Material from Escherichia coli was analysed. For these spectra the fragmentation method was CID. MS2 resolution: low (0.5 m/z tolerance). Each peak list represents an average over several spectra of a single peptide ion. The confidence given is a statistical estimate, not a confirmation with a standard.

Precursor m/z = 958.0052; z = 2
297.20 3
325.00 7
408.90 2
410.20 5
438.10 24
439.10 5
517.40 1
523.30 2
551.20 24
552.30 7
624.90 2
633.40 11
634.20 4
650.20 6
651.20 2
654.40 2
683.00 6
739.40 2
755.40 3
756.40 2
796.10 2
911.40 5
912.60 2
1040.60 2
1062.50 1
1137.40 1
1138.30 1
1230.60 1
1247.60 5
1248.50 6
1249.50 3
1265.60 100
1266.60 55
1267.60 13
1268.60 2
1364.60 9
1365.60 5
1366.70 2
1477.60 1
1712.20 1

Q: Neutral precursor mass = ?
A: Subtract 1.00728 from the m/z and multiply the result by 2: 1913.996 Da.

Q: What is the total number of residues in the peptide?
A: 18 amino acid residues.

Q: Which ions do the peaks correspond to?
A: 755.40 is y7; 911.40 is y9 +GV; 1040.60 is y10 +E; 1265.60 is y12 +PQ; 1364.60 is y13 +V; 683.00 is y13^2; 739.40 is y14^2 +L; 796.10 is y15^2 +L; 325.00 is b3 +Q[Gln->pyro-Glu]NV; 438.10 is b4 +L; 551.20 is b5 +L; 650.20 is b6 +V; 1247.60 is y12-H2O; 1248.50 is y12-NH3; 297.20 is a3; 410.20 is a4; 633.40 is b6-NH3 or y12^2; 439.10 is b4 M+1; 552.30 is b5 M+1; 651.20 is b6 M+1; 756.40 is y7 M+1; 912.60 is y9 M+1; 1249.50 is y12-NH3 M+1; 1266.60 is y12 M+1; 1365.60 is y13 M+1

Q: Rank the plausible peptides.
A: {"Q[Gln->pyro-Glu]NVLLVPQEGVTHNAQGK": 0.99}